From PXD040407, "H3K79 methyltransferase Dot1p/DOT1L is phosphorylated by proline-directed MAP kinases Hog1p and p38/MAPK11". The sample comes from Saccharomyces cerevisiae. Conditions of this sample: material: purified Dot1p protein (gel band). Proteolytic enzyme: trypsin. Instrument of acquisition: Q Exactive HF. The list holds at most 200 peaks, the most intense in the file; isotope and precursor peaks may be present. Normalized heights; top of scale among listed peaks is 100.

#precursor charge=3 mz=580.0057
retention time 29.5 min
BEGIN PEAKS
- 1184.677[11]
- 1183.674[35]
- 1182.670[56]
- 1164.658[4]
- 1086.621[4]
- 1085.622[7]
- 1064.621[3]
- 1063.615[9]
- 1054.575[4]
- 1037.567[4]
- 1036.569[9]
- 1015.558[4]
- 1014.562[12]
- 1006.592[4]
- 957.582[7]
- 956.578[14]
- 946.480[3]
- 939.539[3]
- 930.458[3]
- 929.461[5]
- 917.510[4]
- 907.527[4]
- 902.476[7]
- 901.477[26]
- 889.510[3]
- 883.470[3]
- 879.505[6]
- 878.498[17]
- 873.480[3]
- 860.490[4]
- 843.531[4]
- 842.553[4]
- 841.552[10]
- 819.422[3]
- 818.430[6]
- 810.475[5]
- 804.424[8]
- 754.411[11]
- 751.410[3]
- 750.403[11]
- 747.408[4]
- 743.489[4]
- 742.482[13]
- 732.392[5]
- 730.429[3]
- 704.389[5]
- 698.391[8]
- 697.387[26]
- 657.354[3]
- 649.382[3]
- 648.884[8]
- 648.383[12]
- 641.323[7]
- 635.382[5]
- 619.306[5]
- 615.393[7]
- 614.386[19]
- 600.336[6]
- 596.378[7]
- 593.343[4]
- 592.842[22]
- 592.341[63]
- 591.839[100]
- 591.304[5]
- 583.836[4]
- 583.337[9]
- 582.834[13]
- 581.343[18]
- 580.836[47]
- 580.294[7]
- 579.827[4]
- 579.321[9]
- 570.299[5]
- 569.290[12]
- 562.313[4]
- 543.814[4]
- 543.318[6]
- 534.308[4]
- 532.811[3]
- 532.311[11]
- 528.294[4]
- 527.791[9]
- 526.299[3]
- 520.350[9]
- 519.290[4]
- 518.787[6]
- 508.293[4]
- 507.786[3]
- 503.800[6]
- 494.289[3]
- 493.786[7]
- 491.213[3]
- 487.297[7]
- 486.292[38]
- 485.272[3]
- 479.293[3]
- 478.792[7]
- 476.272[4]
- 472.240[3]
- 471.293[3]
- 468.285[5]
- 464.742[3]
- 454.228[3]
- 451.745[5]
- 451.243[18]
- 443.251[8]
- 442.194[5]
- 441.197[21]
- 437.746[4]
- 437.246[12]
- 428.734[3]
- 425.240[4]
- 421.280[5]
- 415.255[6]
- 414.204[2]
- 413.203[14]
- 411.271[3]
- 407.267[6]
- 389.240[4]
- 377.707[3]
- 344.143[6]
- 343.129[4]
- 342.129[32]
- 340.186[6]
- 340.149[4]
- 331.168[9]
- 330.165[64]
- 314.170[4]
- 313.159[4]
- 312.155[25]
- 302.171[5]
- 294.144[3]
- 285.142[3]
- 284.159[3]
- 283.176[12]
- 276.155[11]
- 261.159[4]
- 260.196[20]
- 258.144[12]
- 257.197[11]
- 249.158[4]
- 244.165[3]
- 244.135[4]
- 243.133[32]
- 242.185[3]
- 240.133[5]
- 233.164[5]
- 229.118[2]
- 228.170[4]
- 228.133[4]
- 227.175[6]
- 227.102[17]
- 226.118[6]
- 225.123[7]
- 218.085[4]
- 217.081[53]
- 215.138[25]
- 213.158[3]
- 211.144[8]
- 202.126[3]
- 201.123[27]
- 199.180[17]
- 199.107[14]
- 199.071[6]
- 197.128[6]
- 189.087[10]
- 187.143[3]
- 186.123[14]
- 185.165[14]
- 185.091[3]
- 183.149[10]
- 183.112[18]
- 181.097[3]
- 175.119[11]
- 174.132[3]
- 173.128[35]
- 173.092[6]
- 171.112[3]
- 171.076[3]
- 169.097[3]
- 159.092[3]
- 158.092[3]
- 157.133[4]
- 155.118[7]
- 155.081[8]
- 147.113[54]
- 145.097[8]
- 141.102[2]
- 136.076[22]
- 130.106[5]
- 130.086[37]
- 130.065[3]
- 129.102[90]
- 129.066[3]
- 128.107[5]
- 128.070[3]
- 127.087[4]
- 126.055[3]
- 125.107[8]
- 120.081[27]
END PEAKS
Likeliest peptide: LSELIPEDVKKPLEK (high, 99%)
Modified residues: none
Calculated monoisotopic mass: 1736.9924 Da
Precursor mass error: +1.6 ppm
Species: Saccharomyces cerevisiae
Precursor neutral mass: 1736.995 Da
Fragment annotation: 147.113 y1, 276.155 y2, 389.240 y3, 486.292 y4, 614.386 y5, 742.482 y6, 841.552 y7, 421.280 y7++, 956.578 y8, 478.792 y8++, 1085.622 y9, 543.318 y9++, 1182.670 y10, 591.839 y10++, 648.383 y11++, 201.123 b2, 330.165 b3, 443.251 b4, 129.102 y1-H2O, 130.086 y1-NH3, 258.144 y2-H2O, 468.285 y4-H2O, 596.378 y5-H2O, 534.308 y9-H2O++, 1164.658 y10-H2O, 582.834 y10-H2O++, 183.112 b2-H2O, 312.155 b3-H2O, 425.240 b4-H2O, 635.382 b6-H2O, 173.128 a2, 302.171 a3, 415.255 a4, 183.149 int(IP-CO), 189.087 int(SE-CO), 199.071 int(SE-H2O), 199.107 int(PE-CO), 199.180 int(LI-CO), 211.144 int(IP), 215.138 int(EL-CO), 217.081 int(SE), 225.123 int(EL-H2O), 227.102 int(PE), 227.175 int(LI), 228.170 int(VK), 243.133 int(EL), 257.197 int(KK), 340.186 int(IPE), 342.129 int(PED), 344.143 int(EDV), 441.197 int(PEDV), 471.293 int(DVKK), 472.240 int(EDVK), 569.290 int(PEDVK), 697.387 int(PEDVKK), 130.106 y1-H2O iso1, 174.132 a2 iso1, 202.126 b2 iso1, 218.085 int(SE) iso1, 244.135 int(EL) iso1, 313.159 b3-H2O iso1, 331.168 b3 iso1, 343.129 int(PED) iso1, 479.293 y8++ iso1, 487.297 y4 iso1, 583.337 y10-H2O++ iso1, 583.836 y10-H2O++ iso2, 592.341 y10++ iso1, 592.842 y10++ iso2, 593.343 y10++ iso3, 615.393 y5 iso1, 648.884 y11++ iso1, 649.382 y11++ iso2, 698.391 int(PEDVKK) iso1, 743.489 y6 iso1, 842.553 y7 iso1, 957.582 y8 iso1, 1086.621 y9 iso1, 1183.674 y10 iso1, 1184.677 y10 iso2